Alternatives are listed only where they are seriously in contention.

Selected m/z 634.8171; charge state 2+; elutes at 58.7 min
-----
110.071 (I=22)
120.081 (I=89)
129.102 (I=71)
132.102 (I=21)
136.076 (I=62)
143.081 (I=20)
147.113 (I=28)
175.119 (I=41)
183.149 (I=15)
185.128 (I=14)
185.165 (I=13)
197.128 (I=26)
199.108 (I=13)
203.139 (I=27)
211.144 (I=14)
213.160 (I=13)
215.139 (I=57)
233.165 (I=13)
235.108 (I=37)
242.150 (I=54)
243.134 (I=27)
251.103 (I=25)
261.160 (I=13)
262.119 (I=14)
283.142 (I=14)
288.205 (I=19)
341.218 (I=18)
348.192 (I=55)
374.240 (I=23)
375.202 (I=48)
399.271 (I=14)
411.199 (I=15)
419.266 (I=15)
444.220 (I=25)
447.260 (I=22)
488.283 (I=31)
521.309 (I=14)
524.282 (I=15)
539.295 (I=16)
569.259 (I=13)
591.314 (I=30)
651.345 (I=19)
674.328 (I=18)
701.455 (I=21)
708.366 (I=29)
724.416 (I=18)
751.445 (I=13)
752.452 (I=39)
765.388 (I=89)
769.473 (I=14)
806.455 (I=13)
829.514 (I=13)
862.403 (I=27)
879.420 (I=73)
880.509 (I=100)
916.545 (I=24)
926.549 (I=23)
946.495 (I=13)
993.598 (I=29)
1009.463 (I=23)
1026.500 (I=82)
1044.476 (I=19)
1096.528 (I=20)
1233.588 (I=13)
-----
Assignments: 175.119 [y1+ +R]; 288.205 [y2+ +L]; 488.283 [y4+ +AE]; 651.345 [y5+ +Y]; 708.366 [y6+ +G]; 765.388 [y7+ +G]; 1026.500 [y9+ +FN]; 243.134 [b2+ +EL]; 862.403 [y8-NH3+]; 215.139 [a2+]; 375.202 [internal LFN]; 120.081 [immonium F]; 136.076 [immonium Y]
Ranked matches:
- ELFNGGYAELR, probability 99%
PTMs: none
Precursor mass error: -0.0 ppm
Explained intensity: 34%
Bond coverage: 7 of 10
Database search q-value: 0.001
Residues the ladder does not order: E1-L2, F3-N4, A8-E9

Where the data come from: Digestion enzyme: trypsin. Spectra were acquired on Orbitrap Exploris 480.